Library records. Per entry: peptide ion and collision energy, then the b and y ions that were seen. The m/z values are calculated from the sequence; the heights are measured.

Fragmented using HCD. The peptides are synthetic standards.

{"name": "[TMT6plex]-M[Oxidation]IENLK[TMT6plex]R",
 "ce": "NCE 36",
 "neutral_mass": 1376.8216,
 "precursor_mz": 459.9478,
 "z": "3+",
 "mz": [175.119, 266.692, 323.234, 377.206, 380.256, 444.777, 490.290, 501.319, 602.362, 619.332, 733.375, 888.546],
 "i": [1000, 49, 98, 98, 705, 115, 131, 361, 131, 82, 66, 33],
 "ann": ["y_1", "y_2++", "y_3++", "b_1", "y_4++", "y_5++", "b_2", "y_6++", "b_6++", "b_3", "b_4", "y_5"]}

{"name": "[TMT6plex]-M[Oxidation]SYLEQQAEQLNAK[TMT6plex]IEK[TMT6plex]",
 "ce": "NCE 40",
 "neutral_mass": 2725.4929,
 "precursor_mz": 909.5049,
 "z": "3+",
 "mz": [376.276, 377.206, 464.238, 488.334, 505.318, 523.852, 580.874, 618.402, 627.301, 637.416, 701.445, 740.385, 765.966, 801.485, 865.514, 869.428, 929.544, 975.660, 994.065, 997.486, 1046.697, 1050.607, 1125.545, 1160.740, 1175.655, 1196.582, 1273.824, 1325.625, 1401.883, 1530.926, 1601.963, 1730.021],
 "i": [1000, 190, 130, 160, 720, 240, 280, 700, 350, 150, 180, 340, 120, 150, 100, 300, 70, 340, 70, 140, 310, 50, 60, 470, 50, 30, 240, 40, 130, 80, 90, 30],
 "ann": ["y_1", "b_1", "b_2", "y_4++", "y_2", "y_5++", "y_6++", "y_3", "b_3", "y_7++", "y_8++", "b_4", "y_9++", "y_10++", "y_11++", "b_5", "y_12++", "y_4", "y_13++", "b_6", "y_5", "y_14++", "b_7", "y_6", "y_16++", "b_8", "y_7", "b_9", "y_8", "y_9", "y_10", "y_11"]}

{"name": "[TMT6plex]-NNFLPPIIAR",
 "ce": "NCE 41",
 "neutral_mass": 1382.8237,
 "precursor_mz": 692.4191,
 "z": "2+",
 "mz": [175.119, 246.156, 333.719, 344.213, 359.240, 458.256, 472.324, 569.377, 605.324, 666.430, 718.409, 779.514, 815.461, 926.582, 1025.598, 1040.625],
 "i": [750, 120, 10, 340, 80, 720, 20, 110, 1000, 610, 860, 110, 40, 70, 40, 70],
 "ann": ["y_1", "y_2", "y_6++", "b_1", "y_3", "b_2", "y_4", "y_5", "b_3", "y_6", "b_4", "y_7", "b_5", "y_8", "b_7", "y_9"]}

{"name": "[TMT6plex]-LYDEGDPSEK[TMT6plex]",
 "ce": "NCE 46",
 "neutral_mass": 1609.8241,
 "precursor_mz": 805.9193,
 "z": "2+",
 "mz": [343.254, 376.276, 505.318, 506.318, 592.350, 621.345, 689.403, 750.387, 807.409, 861.452, 922.436, 990.494],
 "i": [1000, 590, 240, 290, 220, 840, 900, 130, 90, 20, 270, 10],
 "ann": ["b_1", "y_1", "y_2", "b_2", "y_3", "b_3", "y_4", "b_4", "b_5", "y_6", "b_6", "y_7"]}

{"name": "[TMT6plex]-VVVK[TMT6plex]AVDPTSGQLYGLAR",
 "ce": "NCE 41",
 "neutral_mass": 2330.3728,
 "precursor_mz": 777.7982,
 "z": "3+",
 "mz": [175.119, 246.156, 329.239, 359.240, 416.262, 428.307, 442.820, 478.339, 527.375, 527.873, 579.325, 585.387, 684.437, 692.409, 727.953, 756.464, 820.493, 877.035, 877.489, 884.633, 955.670, 964.521, 1002.078, 1054.739, 1065.569, 1162.621, 1169.766, 1277.648, 1376.717, 1447.754],
 "i": [230, 40, 380, 20, 60, 330, 230, 240, 190, 140, 60, 1000, 50, 40, 20, 30, 140, 20, 50, 30, 10, 60, 20, 20, 30, 780, 20, 40, 10, 30],
 "ann": ["y_1", "y_2", "b_1", "y_3", "y_4", "b_2", "b_4++", "b_5++", "b_3", "b_6++", "y_5", "b_7++", "b_9++", "y_6", "b_10++", "b_11++", "b_12++", "b_13++", "y_8", "b_4", "b_5", "y_9", "y_17++", "b_6", "y_10", "y_11", "b_7", "y_12", "y_13", "y_14"]}

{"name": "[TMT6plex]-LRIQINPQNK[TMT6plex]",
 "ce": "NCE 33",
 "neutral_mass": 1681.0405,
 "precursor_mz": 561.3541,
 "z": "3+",
 "mz": [250.181, 306.723, 309.692, 343.254, 358.219, 370.753, 376.276, 415.240, 427.295, 484.316, 490.319, 499.355, 532.843, 596.872, 612.439, 618.377, 653.893, 670.404, 715.430, 829.473, 853.582, 967.625],
 "i": [70, 30, 30, 30, 860, 140, 180, 50, 100, 1000, 630, 20, 130, 270, 40, 200, 80, 30, 620, 100, 60, 240],
 "ann": ["b_2++", "b_3++", "y_3++", "b_1", "y_4++", "b_4++", "y_1", "y_5++", "b_5++", "b_6++", "y_2", "b_2", "b_7++", "b_8++", "b_3", "y_3", "b_9++", "y_9++", "y_4", "y_5", "b_5", "b_6"]}

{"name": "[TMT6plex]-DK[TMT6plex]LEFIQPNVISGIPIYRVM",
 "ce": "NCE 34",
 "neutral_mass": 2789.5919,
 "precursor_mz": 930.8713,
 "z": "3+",
 "mz": [345.197, 351.731, 389.718, 405.228, 472.794, 546.329, 568.291, 602.871, 666.900, 681.375, 715.426, 772.448, 778.428, 815.539, 821.982, 878.524, 891.512, 944.582, 948.534, 950.551, 1035.566, 1091.650, 1148.650, 1204.734, 1247.718, 1332.793, 1361.761, 1458.814, 1586.872],
 "i": [60, 20, 30, 20, 300, 470, 60, 490, 1000, 20, 30, 310, 370, 30, 170, 40, 30, 90, 120, 30, 360, 130, 270, 160, 50, 200, 60, 330, 30],
 "ann": ["b_1", "b_2++", "y_6++", "y_3", "b_4++", "b_5++", "y_4", "b_6++", "b_7++", "y_5", "b_8++", "b_9++", "y_6", "b_3", "b_10++", "b_11++", "y_7", "b_4", "y_8", "b_13++", "y_9", "b_5", "y_10", "b_6", "y_11", "b_7", "y_12", "y_13", "y_14"]}

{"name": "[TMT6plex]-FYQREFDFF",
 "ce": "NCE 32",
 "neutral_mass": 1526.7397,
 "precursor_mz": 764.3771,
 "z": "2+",
 "mz": [166.086, 313.155, 377.239, 412.734, 477.256, 540.302, 550.790, 608.303, 668.361, 681.838, 860.394, 988.452, 1151.516, 1215.600],
 "i": [30, 30, 50, 30, 40, 40, 20, 1000, 60, 100, 10, 20, 80, 30],
 "ann": ["y_1", "y_2", "b_1", "b_4++", "b_5++", "b_2", "b_6++", "b_7++", "b_3", "b_8++", "y_6", "y_7", "y_8", "b_7"]}

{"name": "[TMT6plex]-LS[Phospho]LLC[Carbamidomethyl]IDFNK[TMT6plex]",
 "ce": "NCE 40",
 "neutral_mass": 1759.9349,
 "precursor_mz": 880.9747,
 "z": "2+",
 "mz": [343.254, 376.276, 490.319, 510.253, 623.337, 637.387, 736.421, 752.414, 865.498, 896.451, 1009.535, 1025.529, 1124.562, 1138.613, 1251.697],
 "i": [830, 700, 430, 70, 30, 1000, 70, 400, 180, 30, 20, 310, 20, 150, 80],
 "ann": ["b_1", "y_1", "y_2", "b_2", "b_3", "y_3", "b_4", "y_4", "y_5", "b_5", "b_6", "y_6", "b_7", "y_7", "y_8"]}

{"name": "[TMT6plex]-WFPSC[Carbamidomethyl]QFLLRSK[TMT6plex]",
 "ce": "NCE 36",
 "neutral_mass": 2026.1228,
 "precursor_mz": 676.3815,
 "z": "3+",
 "mz": [310.208, 366.750, 376.276, 416.250, 423.292, 463.308, 496.826, 560.856, 563.318, 619.409, 640.871, 684.387, 732.493, 732.913, 747.403, 782.918, 806.448, 826.434, 845.577, 907.433, 992.645, 1035.492, 1120.704, 1182.560, 1295.644, 1367.767, 1408.729, 1464.819, 1611.888],
 "i": [20, 30, 210, 610, 20, 360, 20, 30, 540, 40, 50, 70, 30, 1000, 170, 60, 790, 10, 40, 90, 50, 160, 40, 80, 40, 60, 20, 290, 40],
 "ann": ["y_3++", "y_4++", "y_1", "b_1", "y_5++", "y_2", "y_6++", "y_7++", "b_2", "y_3", "y_8++", "y_9++", "y_4", "y_10++", "b_4", "b_10++", "y_11++", "b_11++", "y_5", "b_5", "y_6", "b_6", "y_7", "b_7", "b_8", "y_9", "b_9", "y_10", "y_11"]}

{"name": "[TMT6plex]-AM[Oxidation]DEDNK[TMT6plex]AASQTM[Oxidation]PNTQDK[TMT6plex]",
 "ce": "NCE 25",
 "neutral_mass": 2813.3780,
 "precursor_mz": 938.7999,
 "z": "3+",
 "mz": [376.276, 931.505, 942.448, 1004.530, 1220.062],
 "i": [1000, 1000, 1000, 1000, 1000],
 "ann": ["y_1", "y_6", "b_13++", "y_14++", "b_18++"]}

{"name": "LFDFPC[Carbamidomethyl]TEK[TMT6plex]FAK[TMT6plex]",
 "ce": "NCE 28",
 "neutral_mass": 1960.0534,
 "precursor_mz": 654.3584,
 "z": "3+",
 "mz": [261.160, 376.187, 376.276, 447.313, 476.323, 523.255, 540.845, 591.368, 594.381, 671.384, 684.347, 719.910, 793.444, 850.958, 924.492],
 "i": [80, 270, 40, 40, 40, 30, 40, 60, 30, 100, 10, 1000, 150, 340, 40],
 "ann": ["b_2", "b_3", "y_1", "y_2", "y_4++", "b_4", "y_5++", "y_6++", "y_3", "y_7++", "b_9++", "y_8++", "y_9++", "y_10++", "y_11++"]}

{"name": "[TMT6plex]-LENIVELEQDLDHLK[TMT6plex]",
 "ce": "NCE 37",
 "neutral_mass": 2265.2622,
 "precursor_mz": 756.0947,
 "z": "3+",
 "mz": [313.713, 343.254, 371.226, 376.276, 427.768, 472.297, 485.282, 489.360, 549.311, 586.340, 613.833, 626.419, 670.375, 699.424, 734.896, 741.446, 784.430, 798.492, 854.530, 889.462, 897.994, 927.535, 946.004, 962.515, 969.557, 1040.619, 1097.615, 1169.661, 1226.658, 1297.720, 1339.742, 1412.747, 1468.785, 1525.831, 1567.853, 1640.858],
 "i": [472, 121, 143, 857, 154, 143, 110, 824, 77, 472, 55, 659, 77, 846, 33, 396, 33, 539, 187, 99, 11, 1000, 44, 33, 242, 308, 121, 275, 121, 44, 55, 154, 55, 33, 33, 143],
 "ann": ["y_3++", "b_1", "y_4++", "y_1", "y_5++", "b_2", "y_6++", "y_2", "y_7++", "b_3", "y_8++", "y_3", "y_9++", "b_4", "y_10++", "y_4", "y_11++", "b_5", "y_5", "b_13++", "y_13++", "b_6", "b_14++", "y_14++", "y_6", "b_7", "y_7", "b_8", "y_8", "b_9", "y_9", "b_10", "y_10", "b_11", "y_11", "b_12"]}

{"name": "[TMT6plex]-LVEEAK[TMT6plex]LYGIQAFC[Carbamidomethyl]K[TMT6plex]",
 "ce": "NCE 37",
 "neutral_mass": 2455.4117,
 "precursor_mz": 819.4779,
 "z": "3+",
 "mz": [343.254, 376.276, 442.323, 536.306, 564.855, 571.365, 621.397, 683.375, 700.408, 702.929, 731.440, 754.412, 771.445, 787.982, 852.011, 879.013, 882.471, 887.529, 943.534, 995.555, 1008.055, 1052.576, 1057.590, 1215.639],
 "i": [970, 900, 410, 620, 860, 370, 860, 550, 280, 710, 1000, 600, 290, 600, 730, 290, 570, 330, 190, 160, 260, 460, 370, 300],
 "ann": ["b_1", "y_1", "b_2", "y_2", "b_6++", "b_3", "b_7++", "y_3", "b_4", "b_8++", "b_9++", "y_4", "b_5", "b_10++", "b_11++", "y_11++", "y_5", "b_12++", "y_12++", "y_6", "y_13++", "y_7", "y_14++", "y_8"]}